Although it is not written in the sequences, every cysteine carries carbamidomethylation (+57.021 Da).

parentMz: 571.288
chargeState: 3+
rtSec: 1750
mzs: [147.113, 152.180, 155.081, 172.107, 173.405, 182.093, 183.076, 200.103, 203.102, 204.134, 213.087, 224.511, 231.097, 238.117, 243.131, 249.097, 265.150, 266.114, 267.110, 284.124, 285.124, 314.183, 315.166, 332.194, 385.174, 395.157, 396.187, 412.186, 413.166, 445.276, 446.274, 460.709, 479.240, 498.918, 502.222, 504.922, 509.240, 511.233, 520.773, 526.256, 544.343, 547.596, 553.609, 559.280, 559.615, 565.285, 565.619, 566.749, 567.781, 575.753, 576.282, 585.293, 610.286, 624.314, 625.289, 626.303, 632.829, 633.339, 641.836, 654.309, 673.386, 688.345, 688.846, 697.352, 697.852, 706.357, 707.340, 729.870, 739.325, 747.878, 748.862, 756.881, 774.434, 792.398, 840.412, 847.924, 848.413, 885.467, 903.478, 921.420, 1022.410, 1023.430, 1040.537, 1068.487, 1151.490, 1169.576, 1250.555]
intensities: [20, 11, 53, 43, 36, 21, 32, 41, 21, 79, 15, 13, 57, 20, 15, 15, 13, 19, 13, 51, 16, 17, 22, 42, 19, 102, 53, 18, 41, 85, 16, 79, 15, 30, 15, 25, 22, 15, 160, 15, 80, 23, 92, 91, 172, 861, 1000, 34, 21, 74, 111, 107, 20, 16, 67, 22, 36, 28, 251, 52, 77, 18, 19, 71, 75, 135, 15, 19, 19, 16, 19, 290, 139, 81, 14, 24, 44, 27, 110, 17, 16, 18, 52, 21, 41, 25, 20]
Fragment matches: 147.113: y1 | 204.134: y2 | 332.194: y3 | 445.276: y4 | 544.343: y5 | 673.386: y6 | 774.434: y7 | 903.478: y8 | 1040.537: y9 | 520.773: y9++ | 1169.576: y10 | 585.293: y10++ | 641.836: y11++ | 706.357: y12++ | 756.881: y13++ | 504.922: y13+++ | 792.398: y14++ | 200.103: b2 | 314.183: y3-H2O | 315.166: y3-NH3 | 885.467: y8-H2O | 576.282: y10-H2O++ | 632.829: y11-H2O++ | 697.352: y12-H2O++ | 747.878: y13-H2O++ | 182.093: b2-H2O | 183.076: b2-NH3 | 284.124: b3-NH3 | 412.186: b4-H2O | 413.166: b4-NH3 | 654.309: b6-H2O | 396.187: b7-H2O++ | 460.709: b8-H2O++ | 511.233: b9-H2O++ | 1151.490: b10-NH3 | 575.753: b10-H2O++ | 1250.555: b11-NH3 | 625.289: b11-H2O++ | 172.107: a2 | 565.285: precursor-H2O+++ | 203.102: TQ[Deamidated]-CO internal | 213.087: TQ[Deamidated]-H2O internal | 231.097: TQ[Deamidated] internal | 249.097: EH-H2O internal | 267.110: EH internal | 565.619: precursor-H2O+++ iso1 | 697.852: y12-H2O++ iso1
ID: QATQ[Deamidated]IEHETEVLQGK (prob. 99%)
Modified residues: deamidation on Q4
Monoisotopic mass: 1710.8424 Da
Backbone bonds with an ion: 14 of 14
Protein: Putative zinc ribbon domain protein (FEAC_15470, A0A0D8FU14)
Protein positions: 86-100
Residues the ladder does not order: none

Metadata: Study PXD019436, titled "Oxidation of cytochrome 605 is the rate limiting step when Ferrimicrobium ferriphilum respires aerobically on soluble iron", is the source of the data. Origin (species): Ferrimicrobium acidiphilum DSM 19497. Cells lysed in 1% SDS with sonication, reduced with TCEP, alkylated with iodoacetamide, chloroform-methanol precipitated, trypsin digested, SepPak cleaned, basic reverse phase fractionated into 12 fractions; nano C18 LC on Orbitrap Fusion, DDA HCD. Conditions of this sample: strain: DSM 19497; material: cells. Proteins were cut into peptides with trypsin. Instrument = Orbitrap Fusion; fragmentation = HCD.